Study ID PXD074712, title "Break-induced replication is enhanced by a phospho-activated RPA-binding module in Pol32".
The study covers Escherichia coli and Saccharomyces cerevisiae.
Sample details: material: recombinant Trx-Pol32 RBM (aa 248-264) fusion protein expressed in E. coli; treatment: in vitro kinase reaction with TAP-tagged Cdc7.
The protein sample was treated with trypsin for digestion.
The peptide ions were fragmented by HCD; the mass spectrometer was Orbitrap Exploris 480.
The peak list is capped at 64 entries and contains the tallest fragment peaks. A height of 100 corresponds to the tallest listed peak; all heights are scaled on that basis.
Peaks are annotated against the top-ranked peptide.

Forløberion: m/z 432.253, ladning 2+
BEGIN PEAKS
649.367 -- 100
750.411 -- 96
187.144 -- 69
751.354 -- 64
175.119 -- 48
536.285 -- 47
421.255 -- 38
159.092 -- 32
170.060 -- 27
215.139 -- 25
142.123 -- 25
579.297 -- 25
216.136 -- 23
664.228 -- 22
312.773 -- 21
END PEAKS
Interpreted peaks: 175.12 -> y1 | 421.26 -> y3 | 536.29 -> y4 | 649.37 -> y5 | 750.41 -> y6 | 215.14 -> b2 | 187.14 -> a2
Ranking:
1) ITIDFVR | confident
PTMs: none
Calculated mass: 862.4913 Da
Matched intensity: 64%
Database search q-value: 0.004
Source protein: Chromosomal replication initiator protein DnaA (dnaA, Q8XBZ3)
Location: 354-360
Precursor neutral mass: 862.491 Da
Stretches of unproven order: F5-V6